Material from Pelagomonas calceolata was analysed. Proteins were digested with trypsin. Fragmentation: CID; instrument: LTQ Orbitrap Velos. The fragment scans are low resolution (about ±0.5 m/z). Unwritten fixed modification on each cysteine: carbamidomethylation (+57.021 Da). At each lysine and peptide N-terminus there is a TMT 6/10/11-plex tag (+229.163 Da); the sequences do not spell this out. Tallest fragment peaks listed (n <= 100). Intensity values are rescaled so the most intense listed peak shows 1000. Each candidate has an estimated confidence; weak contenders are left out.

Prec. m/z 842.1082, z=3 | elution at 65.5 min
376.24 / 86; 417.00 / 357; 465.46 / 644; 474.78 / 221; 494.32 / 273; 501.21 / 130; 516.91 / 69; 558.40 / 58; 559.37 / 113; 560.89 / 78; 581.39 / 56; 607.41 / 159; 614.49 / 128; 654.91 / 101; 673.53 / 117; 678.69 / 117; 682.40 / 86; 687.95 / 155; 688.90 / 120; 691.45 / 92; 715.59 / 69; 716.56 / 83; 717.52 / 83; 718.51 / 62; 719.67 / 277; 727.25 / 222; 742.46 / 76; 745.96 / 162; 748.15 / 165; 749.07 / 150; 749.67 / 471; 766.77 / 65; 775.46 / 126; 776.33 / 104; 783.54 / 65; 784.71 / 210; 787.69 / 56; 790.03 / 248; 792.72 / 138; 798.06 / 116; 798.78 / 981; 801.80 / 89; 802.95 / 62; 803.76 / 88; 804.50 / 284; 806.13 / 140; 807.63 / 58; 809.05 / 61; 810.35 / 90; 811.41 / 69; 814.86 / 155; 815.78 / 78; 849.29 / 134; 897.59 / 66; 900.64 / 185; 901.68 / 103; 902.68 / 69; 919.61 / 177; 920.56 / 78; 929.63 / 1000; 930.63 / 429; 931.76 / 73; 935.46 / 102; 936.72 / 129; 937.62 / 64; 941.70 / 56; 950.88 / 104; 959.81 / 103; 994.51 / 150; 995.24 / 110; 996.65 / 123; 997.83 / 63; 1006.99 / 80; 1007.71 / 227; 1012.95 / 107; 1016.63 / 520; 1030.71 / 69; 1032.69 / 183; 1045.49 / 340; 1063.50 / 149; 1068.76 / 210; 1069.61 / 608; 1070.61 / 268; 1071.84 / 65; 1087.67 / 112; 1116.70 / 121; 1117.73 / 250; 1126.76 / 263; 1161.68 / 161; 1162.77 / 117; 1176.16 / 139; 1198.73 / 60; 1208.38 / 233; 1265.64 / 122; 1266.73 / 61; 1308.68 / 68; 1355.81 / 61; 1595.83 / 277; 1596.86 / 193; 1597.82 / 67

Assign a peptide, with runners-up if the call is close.
AFTAALDLEM[+15.9949]EGTPPQLGYVR, probability 0.90

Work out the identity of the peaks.
417.00 y7²⁺ | 465.46 y8²⁺ | 494.32 y4 | 607.41 y5 | 654.91 b10²⁺ | 673.53 y12-H2O²⁺ or b5-H2O | 682.40 y12²⁺ | 691.45 b5 | 717.52 y6-H2O | 719.67 b11²⁺ | 748.15 b12²⁺ | 798.78 b13²⁺ | 803.76 y14²⁺ | 804.50 b6 | 919.61 b7 | 920.56 b7+i | 929.63 y8 | 930.63 y8+i | 959.81 b16²⁺ | 1006.99 b17-H2O²⁺ | 1032.69 b8 | 1087.67 y10 | 1161.68 b9 | 1162.77 b9+i | 1198.73 y11-H2O | 1308.68 b10 | 1595.83 b13 | 1596.86 b13+i

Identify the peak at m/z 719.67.
The ion b11²⁺ gives the peak at m/z 719.67; it corresponds to the first 11 residues (AFTAALDLEME), charge 2+.